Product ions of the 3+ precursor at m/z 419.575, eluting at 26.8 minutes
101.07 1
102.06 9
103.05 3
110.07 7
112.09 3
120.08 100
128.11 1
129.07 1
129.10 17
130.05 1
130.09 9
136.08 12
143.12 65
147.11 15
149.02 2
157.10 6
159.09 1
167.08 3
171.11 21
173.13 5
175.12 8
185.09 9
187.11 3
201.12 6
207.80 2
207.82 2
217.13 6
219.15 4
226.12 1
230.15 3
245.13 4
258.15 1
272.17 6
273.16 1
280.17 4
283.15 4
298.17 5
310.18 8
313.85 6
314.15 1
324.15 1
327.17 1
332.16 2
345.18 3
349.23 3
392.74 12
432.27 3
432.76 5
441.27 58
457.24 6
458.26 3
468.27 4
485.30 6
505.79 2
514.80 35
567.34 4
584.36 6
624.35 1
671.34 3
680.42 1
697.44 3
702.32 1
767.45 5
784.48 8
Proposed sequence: [+57.0215]-LSSQSVIGRPR (likely, 80%)
Measured neutral mass: 1255.703 Da
Peak identities:
* 175.12 = y1
* 272.17 = y2
* 485.30 = y4
* 697.44 = y6
* 349.23 = y6++
* 784.48 = y7
* 392.74 = y7++
* 171.11 = b1
* 258.15 = b2
* 345.18 = b3
* 468.27 = y4-NH3
* 680.42 = y6-NH3
* 767.45 = y7-NH3
* 327.17 = b3-H2O
* 143.12 = a1
* 230.15 = a2
* 101.07 = immonium Q
* 112.09 = immonium R-NH3

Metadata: The biological material was derived from Homo sapiens. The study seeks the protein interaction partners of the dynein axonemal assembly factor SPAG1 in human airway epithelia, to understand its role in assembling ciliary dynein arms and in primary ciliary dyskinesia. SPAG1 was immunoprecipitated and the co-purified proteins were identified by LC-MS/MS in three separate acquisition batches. The protease used was trypsin. MS2 spectra: HCD, acquired on Q Exactive HF.